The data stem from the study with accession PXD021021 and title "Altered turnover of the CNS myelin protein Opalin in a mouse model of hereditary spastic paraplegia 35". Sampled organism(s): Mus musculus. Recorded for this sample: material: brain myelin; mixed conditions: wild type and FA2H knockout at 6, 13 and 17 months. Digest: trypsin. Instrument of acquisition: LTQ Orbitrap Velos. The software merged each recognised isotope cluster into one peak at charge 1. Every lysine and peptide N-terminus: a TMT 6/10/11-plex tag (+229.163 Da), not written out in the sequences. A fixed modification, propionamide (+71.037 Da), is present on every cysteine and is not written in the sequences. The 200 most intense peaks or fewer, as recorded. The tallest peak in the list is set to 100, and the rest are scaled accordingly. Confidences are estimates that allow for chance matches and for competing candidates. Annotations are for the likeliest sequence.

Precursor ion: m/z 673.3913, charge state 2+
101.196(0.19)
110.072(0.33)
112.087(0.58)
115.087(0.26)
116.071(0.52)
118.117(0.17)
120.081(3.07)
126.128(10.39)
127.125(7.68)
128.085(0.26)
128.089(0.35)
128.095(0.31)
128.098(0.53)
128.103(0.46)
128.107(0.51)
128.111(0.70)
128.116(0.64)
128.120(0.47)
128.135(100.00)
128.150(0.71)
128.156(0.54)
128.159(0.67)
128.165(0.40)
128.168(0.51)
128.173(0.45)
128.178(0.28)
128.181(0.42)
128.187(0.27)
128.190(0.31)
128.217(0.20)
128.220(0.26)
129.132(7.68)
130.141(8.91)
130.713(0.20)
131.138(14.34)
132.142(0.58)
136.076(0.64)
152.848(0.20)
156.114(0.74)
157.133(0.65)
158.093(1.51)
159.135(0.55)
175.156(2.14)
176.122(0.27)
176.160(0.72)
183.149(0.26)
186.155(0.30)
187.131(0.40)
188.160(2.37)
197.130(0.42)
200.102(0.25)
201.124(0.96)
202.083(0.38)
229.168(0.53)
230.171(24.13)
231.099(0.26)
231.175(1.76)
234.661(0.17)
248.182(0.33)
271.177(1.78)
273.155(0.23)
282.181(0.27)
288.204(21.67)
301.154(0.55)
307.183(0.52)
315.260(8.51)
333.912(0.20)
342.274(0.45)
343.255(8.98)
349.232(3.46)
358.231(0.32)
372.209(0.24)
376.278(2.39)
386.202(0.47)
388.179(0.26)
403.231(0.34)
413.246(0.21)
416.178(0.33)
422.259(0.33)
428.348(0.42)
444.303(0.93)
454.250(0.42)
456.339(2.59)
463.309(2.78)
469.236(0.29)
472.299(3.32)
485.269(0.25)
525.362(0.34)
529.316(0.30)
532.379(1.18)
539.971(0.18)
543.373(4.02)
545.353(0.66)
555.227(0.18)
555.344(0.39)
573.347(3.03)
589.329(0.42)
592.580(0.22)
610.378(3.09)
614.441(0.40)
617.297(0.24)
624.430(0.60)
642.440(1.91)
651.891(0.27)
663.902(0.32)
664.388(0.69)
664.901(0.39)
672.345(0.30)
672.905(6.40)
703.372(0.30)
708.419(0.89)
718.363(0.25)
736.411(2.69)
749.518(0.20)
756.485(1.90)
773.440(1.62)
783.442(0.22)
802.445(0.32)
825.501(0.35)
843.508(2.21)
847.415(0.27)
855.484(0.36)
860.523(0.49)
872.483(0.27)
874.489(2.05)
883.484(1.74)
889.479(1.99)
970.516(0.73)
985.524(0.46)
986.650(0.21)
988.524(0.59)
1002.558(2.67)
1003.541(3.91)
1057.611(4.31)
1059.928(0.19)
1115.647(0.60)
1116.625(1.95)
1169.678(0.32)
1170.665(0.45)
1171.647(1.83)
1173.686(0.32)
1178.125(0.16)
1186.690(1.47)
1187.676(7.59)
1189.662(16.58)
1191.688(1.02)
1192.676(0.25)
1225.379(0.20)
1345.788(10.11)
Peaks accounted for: y1 376.278 | y2 463.309 | y3 610.378 | y4 773.440 | y5 874.489 | y6 1003.541 | b1 343.255 | b2 472.299 | b3 573.347 | b4 736.411 | b5 883.484 | b6 970.516 | y6-H2O 985.524 | b3-H2O 555.344 | a1 315.260 | a2 444.303 | a3 545.353 | a4 708.419 | a5 855.484 | parent-H2O^2 664.388 | parent 1345.788 | F immonium 120.081 | Y immonium 136.076 | whole tag 230.171 | reporter 126.128 | reporter 127.125 | reporter 128.135 | reporter 129.132 | reporter 130.141 | reporter 131.138 | reporter M+1 132.142 | whole tag M+1 231.175
Likeliest peptide: IETYFSK
Estimated confidence: very high
Modifications: only the fixed ones; Elemental formula: C58[13C]8H102N10[15N]2O17; Calculated monoisotopic mass: 1344.7695 Da; Precursor mass error: -1.1 ppm; Matched intensity: 65%; From protein: Myelin proteolipid protein (Plp1, P60202); Residues: 47-53; Protein's organism: Mus musculus; Neutral mass: 1344.768 Da; Residues whose order the peaks leave open: none